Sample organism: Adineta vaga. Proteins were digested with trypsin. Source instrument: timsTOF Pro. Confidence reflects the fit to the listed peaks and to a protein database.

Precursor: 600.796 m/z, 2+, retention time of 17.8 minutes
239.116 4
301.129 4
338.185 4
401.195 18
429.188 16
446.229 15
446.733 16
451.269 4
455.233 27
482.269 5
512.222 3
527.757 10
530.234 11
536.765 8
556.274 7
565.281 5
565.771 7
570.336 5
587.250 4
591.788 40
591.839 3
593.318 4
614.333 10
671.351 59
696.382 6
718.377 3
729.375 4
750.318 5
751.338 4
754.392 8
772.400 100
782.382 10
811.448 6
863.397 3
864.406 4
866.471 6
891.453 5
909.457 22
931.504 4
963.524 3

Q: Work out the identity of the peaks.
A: 338.185 (y2), 451.269 (y3), 614.333 (y4), 671.351 (y5), 772.400 (y6), 909.457 (y7), 455.233 (y7++), 536.765 (y8++), 565.281 (y9++), 429.188 (b4), 530.234 (b5), 587.250 (b6), 750.318 (b7), 863.397 (b8), 754.392 (y6-H2O), 891.453 (y7-H2O), 446.229 (y7-H2O++), 527.757 (y8-H2O++), 556.274 (y9-H2O++), 512.222 (b5-H2O), 401.195 (a4), 591.788 (precursor-H2O++), 239.116 (HT internal), 301.129 (YH internal), 446.733 (y7-H2O++ M+1)

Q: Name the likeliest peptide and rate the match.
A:
#1 AGYHTGYIYR (prob. 99%)